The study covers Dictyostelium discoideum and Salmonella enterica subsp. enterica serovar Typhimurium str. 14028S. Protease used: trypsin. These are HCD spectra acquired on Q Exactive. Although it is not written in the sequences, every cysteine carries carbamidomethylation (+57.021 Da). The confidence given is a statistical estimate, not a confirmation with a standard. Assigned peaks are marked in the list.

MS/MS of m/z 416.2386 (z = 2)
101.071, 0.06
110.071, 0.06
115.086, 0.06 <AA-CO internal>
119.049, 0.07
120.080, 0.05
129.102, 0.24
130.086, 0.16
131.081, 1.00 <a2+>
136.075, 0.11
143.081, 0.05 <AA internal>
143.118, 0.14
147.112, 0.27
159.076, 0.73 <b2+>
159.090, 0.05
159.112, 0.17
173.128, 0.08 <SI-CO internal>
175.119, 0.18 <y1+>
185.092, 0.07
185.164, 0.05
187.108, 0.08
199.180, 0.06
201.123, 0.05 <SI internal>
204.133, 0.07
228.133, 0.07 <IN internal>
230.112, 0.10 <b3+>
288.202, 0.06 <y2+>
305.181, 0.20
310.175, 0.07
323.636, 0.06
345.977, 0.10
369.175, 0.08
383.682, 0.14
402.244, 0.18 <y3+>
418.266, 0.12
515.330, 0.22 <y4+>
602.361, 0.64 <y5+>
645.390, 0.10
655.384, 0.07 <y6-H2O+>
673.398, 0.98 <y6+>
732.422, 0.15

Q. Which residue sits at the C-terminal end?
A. Arginine, written R.

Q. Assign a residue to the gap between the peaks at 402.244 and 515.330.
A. The interval measures 113.086 and matches leucine or isoleucine (L/I), residue mass 113.084.

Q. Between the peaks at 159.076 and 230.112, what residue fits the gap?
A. Subtraction gives 71.036, which matches the residue mass of alanine (A) (71.037).

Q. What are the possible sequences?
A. SAASINLR
Match confidence: confident, 99%
Alternatives: n/a

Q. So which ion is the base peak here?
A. The annotation at m/z 131.081 is a2+, which stands for the first 2 residues (SA), charge 1+, minus CO.

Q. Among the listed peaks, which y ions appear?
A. y1, y2, y3, y4, y5 and y6.

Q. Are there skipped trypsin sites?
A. There are none.